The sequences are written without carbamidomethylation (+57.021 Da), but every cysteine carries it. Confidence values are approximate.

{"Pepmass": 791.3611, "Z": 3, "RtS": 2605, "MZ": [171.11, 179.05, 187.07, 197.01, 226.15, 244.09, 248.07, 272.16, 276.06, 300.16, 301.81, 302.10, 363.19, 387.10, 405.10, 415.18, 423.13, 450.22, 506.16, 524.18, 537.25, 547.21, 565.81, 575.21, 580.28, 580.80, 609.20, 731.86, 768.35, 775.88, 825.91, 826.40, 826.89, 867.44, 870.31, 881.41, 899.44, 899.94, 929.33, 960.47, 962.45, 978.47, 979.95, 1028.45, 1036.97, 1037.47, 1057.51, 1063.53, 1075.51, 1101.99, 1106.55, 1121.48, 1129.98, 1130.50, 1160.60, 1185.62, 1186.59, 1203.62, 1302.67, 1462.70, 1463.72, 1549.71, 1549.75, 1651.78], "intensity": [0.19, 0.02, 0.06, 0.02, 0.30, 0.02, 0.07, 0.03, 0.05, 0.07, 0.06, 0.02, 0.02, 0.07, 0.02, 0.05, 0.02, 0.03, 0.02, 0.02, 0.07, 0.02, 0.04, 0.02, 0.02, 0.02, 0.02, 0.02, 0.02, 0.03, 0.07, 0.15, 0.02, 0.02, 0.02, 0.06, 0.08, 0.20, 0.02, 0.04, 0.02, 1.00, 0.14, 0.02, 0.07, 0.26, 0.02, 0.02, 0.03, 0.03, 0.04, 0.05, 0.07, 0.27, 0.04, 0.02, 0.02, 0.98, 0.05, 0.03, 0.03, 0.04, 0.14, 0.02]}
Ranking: {"IGEN(deam)CFTSCVPKPGSSLSSSEK": "very high, 98%"}
Calculated mass: 2371.0672 Da; Precursor mass error: -2.4 ppm; Matched intensity: 70%; Organism: Sordaria macrospora; Precursor neutral mass: 2371.061 Da; Residues the ladder does not order: G14-L17, S20-K22
Explained peaks: {"y10": 978.47, "y12": 1203.62, "internal PK": 226.15, "b2": 171.11, "y15": 1549.75, "y17^2+": 899.44, "y19^2+": 1036.97, "y16^2+": 825.91, "internal SC": 248.07, "b3": 300.16, "internal EN(deam)C-H2O": 387.10, "y21^2+": 1129.98, "y5": 537.25, "internal GE": 187.07, "y9": 881.41, "internal N(deam)C": 276.06, "y13": 1302.67, "y21-NH3^2+": 1121.48, "b4": 415.18, "y10-H2O": 960.47, "y11": 1106.55, "y4": 450.22, "a3": 272.16, "y14": 1462.70, "y19-NH3^2+": 1028.45, "internal GEN(deam)": 302.10, "y12-NH3": 1186.59, "y12-H2O": 1185.62, "y14^2+": 731.86, "internal N(deam)CFT": 524.18, "b5": 575.21, "y3": 363.19, "internal N(deam)CF": 423.13, "internal EN(deam)C": 405.10}

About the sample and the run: The analysed material came from Sordaria macrospora. Proteins were cut into peptides with trypsin.